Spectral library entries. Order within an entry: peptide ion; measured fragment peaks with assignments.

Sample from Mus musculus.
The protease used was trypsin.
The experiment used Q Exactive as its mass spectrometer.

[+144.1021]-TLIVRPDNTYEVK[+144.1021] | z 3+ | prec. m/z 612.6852
[110.071]=26
[136.076]=27 "imm Y"
[145.108]=39 "tag ion"
[145.113]=7
[175.119]=13
[187.144]=10
[213.087]=7 "PD internal"
[215.139]=13
[218.160]=21 "a1+"
[230.198]=8
[239.150]=9
[246.157]=19 "b1+"
[255.145]=7
[258.193]=9
[291.215]=86 "y1+"
[328.223]=7
[357.067]=7
[359.241]=17 "b2+"
[373.183]=9
[386.252]=10
[390.283]=55 "y2+"
[435.269]=7
[444.331]=7 "a3+"
[470.291]=32 "b7++"
[472.325]=24 "b3+"
[486.316]=6
[501.316]=13 "y3-H2O+"
[506.272]=11
[513.310]=8
[514.311]=35
[519.326]=19 "y3+"
[533.343]=6
[571.394]=9 "b4+"
[577.836]=9 "b9++"
[583.393]=8
[598.014]=9
[645.370]=8
[659.374]=7 "b10++"
[682.390]=20 "y4+"
[682.868]=15 "y10++"
[694.426]=9
[710.469]=11 "b5-NH3+"
[723.889]=14 "b11++"
[739.411]=19 "y11++"
[778.340]=7
[783.438]=8 "y5+"
[795.472]=31
[795.953]=42 "y12++"
[824.463]=12
[837.472]=9
[845.973]=6
[846.476]=100
[897.481]=20 "y6+"
[966.414]=26
[981.443]=9
[1079.496]=24
[1081.624]=6
[1109.558]=20 "y8+"
[1201.618]=7
[1274.673]=6
[1302.665]=16
[1419.753]=9
[1446.785]=13
[1547.842]=21
Confidence: secure